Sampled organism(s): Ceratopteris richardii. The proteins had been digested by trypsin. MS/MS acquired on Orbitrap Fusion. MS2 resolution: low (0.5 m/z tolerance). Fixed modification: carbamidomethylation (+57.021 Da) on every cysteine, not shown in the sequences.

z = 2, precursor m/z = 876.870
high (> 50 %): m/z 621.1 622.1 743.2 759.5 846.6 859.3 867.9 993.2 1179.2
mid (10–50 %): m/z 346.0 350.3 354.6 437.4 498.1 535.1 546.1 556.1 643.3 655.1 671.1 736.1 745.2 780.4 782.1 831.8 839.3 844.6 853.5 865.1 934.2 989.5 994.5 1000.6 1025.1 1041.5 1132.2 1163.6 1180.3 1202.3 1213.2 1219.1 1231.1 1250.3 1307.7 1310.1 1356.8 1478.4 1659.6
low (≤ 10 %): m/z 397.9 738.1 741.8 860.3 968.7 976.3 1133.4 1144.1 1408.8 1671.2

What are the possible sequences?
TENTGASVQEDSPM[+15.9949]DR
Match confidence: 0.99

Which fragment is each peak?
556.1 = b6-H2O; 621.1 = y5; 736.1 = y6; 865.1 = y7; 867.9 = parent-H2O(2+); 993.2 = y8; 1132.2 = b11; 1179.2 = y10; 1180.3 = y10+i; 1202.3 = b12-NH3; 1250.3 = y11

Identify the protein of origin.
Uncharacterized protein (KP509_34G055000, A0A8T2QK62), residues 7601 to 7616.

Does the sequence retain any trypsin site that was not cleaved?
None.

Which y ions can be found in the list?
y5, y6, y7, y8, y10 and y11.

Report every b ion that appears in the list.
b11.